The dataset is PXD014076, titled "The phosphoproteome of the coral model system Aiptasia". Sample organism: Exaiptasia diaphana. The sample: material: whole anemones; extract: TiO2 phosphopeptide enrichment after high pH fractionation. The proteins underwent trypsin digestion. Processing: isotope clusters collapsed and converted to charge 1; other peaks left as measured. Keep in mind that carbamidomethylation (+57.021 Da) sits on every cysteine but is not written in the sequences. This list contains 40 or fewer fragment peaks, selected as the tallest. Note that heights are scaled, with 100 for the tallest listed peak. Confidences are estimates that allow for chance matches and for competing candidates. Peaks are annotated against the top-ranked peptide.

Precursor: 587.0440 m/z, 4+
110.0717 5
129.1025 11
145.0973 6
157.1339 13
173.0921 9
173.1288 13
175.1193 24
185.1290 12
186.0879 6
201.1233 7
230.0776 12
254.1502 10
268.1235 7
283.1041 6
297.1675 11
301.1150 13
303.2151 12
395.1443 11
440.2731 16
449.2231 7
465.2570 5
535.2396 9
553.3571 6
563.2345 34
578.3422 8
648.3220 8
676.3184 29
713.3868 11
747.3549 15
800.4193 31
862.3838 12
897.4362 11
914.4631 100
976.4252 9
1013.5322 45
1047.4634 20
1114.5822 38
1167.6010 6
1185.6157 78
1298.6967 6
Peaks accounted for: y1 +R at 175.1193 | y2 +K at 303.2151 | y3 +H at 440.2731 | y4 +I at 553.3571 | y5 +C at 713.3868 | y6 +S at 800.4193 | y7 +N at 914.4631 | y8 +V at 1013.5322 | y9 +T at 1114.5822 | y10 +A at 1185.6157 | y11 +I at 1298.6967 | b3 +ARS(+79.97) at 395.1443 | b5 +PA at 563.2345 | b6 +L at 676.3184 | b7 +A at 747.3549 | b8 +D at 862.3838 | b9 +N at 976.4252 | b10 +A at 1047.4634 | y7-17 at 897.4362 | y7-17^2 at 449.2231 | y10-18 at 1167.6010 | b3-98 at 297.1675 | b5-98 at 465.2570 | b6-98 at 578.3422 | a5 at 535.2396 | a6 at 648.3220 | int. AT-28 at 145.0973 | int. AL-28 at 157.1339 | int. AT at 173.0921 | int. TV-28 at 173.1288 | int. AL at 185.1290 | int. NA at 186.0879 | int. TV at 201.1233 | int. DN at 230.0776 | int. ADN at 301.1150 | H immonium at 110.0717
ID: ARS(+79.97)PALADNAIATVNSCIHKR
Certainty: 98%
PTMs: phosphorylation on S3
Molecular formula: C94H162N33O33PS
Calculated mass: 2344.1471 Da
Precursor mass error: -0.1 ppm
Bonds covered: 17 of 20
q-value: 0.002
Source protein: Rootletin-like coiled-coil domain-containing protein (A0A913X998)
Location: 552-572
Organism: Exaiptasia diaphana
Observed mass: 2344.147 Da